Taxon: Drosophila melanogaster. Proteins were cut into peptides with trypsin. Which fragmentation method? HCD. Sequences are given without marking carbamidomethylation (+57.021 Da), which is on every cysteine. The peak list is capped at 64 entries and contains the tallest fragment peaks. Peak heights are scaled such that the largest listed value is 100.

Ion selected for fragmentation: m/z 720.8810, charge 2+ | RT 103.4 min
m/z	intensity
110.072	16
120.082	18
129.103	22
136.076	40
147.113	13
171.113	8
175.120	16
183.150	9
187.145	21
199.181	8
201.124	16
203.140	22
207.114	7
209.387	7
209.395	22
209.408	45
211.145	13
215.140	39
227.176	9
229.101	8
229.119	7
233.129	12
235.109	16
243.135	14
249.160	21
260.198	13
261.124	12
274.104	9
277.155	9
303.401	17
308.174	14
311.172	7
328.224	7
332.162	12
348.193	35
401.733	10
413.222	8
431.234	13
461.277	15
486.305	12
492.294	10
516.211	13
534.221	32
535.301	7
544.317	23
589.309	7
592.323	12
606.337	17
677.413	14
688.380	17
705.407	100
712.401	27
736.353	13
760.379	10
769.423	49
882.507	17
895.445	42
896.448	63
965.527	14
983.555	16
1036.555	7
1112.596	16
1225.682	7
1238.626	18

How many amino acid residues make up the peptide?
Residue count: 14.

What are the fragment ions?
Imm-H	110.072
Imm-Y	136.076
b2	171.113
y2	203.140
int(ASD)	274.104
b3	308.174
int(NVP)	311.172
int(PYA)	332.162
b8^2+	401.733
b5	492.294
int(PYASD)	534.221
b6-NH3	589.309
b6	606.337
a7	677.413
b7-NH3	688.380
b7	705.407
y7	736.353
b9	965.527
b10	1036.555
b12	1238.626

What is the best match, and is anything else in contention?
IGHLANVPYASDLA - secure, 99%